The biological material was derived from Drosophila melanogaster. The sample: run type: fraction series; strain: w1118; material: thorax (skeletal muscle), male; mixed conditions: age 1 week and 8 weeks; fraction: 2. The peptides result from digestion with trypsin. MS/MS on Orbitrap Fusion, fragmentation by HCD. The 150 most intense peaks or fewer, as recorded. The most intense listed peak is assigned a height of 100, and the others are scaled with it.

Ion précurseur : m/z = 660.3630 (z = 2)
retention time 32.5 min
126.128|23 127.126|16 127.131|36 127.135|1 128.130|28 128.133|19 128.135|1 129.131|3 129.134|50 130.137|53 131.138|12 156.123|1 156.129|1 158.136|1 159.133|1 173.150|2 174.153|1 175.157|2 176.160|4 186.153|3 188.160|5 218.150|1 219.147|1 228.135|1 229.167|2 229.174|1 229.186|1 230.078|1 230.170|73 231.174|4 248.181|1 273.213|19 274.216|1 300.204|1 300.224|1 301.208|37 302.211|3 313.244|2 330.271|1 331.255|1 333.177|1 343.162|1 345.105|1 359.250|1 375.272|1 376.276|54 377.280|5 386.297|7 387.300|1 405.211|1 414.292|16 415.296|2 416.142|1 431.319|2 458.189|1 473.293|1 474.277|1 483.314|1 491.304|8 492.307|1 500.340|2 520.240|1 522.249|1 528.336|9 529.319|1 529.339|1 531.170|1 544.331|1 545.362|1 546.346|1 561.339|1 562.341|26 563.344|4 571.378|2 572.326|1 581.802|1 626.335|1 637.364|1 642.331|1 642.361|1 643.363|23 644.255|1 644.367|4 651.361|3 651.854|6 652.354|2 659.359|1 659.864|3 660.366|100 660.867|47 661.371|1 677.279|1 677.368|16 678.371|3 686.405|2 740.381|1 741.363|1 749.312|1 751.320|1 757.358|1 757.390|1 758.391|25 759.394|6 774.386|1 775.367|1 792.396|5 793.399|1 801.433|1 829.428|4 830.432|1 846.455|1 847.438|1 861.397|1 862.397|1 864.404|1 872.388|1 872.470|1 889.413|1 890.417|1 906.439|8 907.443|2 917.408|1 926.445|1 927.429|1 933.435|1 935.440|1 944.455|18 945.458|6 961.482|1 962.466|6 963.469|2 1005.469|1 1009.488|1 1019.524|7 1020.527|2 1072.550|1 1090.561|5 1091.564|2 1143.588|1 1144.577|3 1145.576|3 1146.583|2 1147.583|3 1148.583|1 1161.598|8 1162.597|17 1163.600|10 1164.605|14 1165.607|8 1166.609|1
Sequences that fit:
1) [+229.1629]-ALNDDADK[+229.1629] - almost certain
PTMs: a TMT 6/10/11-plex tag on the N-terminus and a TMT 6/10/11-plex tag on K8 | Calculated monoisotopic mass: 1318.7134 Da | Explained intensity: 85% | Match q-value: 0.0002 | Stretches of unproven order: none
Ions assigned: 126.13 is reporter, 127.13 is reporter, 127.13 is reporter, 127.14 is reporter, 128.13 is reporter, 128.13 is reporter, 128.14 is reporter, 129.13 is reporter, 129.13 is reporter, 130.14 is reporter, 131.14 is reporter, 228.14 is internal LN, 230.08 is internal ND, 230.17 is tag ion, 231.17 is tag ion isotope, 273.21 is a1, 274.22 is a1 isotope, 301.21 is b1, 302.21 is b1 isotope, 343.16 is internal LND, 345.11 is internal NDD, 359.25 is y1-NH3, 376.28 is y1, 377.28 is y1 isotope, 386.30 is a2, 387.30 is a2 isotope, 414.29 is b2, 415.30 is b2 isotope, 416.14 is internal NDDA, 458.19 is internal LNDD, 473.29 is y2-H2O, 474.28 is y2-NH3, 491.30 is y2, 492.31 is y2 isotope, 500.34 is a3, 528.34 is b3, 529.34 is b3 isotope, 544.33 is y3-H2O, 562.34 is y3, 563.34 is y3 isotope, 626.34 is b4-NH3, 643.36 is b4, 644.37 is b4 isotope, 651.36 is precursor-H2O²⁺, 651.85 is precursor-NH3²⁺, 652.35 is precursor-NH3²⁺ isotope, 659.36 is y4-H2O, 660.37 is precursor²⁺, 660.87 is precursor²⁺ isotope, 661.37 is precursor²⁺ 2nd isotope, 677.37 is y4, 678.37 is y4 isotope, 740.38 is b5-H2O, 741.36 is b5-NH3, 758.39 is b5, 759.39 is b5 isotope, 774.39 is y5-H2O, 775.37 is y5-NH3, 792.40 is y5, 793.40 is y5 isotope, 801.43 is a6, 829.43 is b6, 830.43 is b6 isotope, 889.41 is y6-NH3, 890.42 is y6-NH3 isotope, 906.44 is y6, 907.44 is y6 isotope, 926.45 is b7-H2O, 927.43 is b7-NH3, 944.46 is b7, 945.46 is b7 isotope, 1019.52 is y7, 1020.53 is y7 isotope